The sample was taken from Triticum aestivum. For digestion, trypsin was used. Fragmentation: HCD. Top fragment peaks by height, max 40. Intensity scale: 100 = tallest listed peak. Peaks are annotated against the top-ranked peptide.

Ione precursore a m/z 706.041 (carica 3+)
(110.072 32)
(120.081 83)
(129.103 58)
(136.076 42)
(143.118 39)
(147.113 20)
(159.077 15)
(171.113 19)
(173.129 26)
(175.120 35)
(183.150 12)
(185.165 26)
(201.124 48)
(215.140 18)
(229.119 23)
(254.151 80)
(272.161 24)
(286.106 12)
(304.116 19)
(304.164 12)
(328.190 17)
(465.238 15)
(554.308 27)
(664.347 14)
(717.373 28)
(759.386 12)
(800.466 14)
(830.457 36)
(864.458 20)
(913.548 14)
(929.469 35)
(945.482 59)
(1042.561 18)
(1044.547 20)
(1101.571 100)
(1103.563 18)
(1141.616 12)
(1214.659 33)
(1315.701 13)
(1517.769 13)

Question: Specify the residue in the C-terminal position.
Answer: Arginine, symbol R.

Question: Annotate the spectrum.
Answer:
y1 +R 175.120
y2 +E 304.164
y4 +HI 554.308
y5 +Y 717.373
y6 +L 830.457
y7 +D 945.482
y8 +V 1044.547
y9 +G 1101.571
y10 +L 1214.659
y11 +T 1315.701
y13 +SD 1517.769
y13 2+ 759.386
b2 +AS 159.077
b3 +L 272.161
b3-H2O 254.151
internal-LG-CO 143.118
internal-LG 171.113
internal-SL-CO 173.129
internal-SL 201.124
internal-TL 215.140
internal-DL 229.119
internal-SDT-H2O 286.106
internal-SDT 304.116
internal-LVD 328.190
immonium H 110.072
immonium Y 136.076

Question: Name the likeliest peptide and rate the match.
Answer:
  ASLVDLSDTLGVDLYHIER (0.90)

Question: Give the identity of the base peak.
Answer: The annotation at m/z 1101.571 is y9, which stands for the last 9 residues (GVDLYHIER), charge 1+.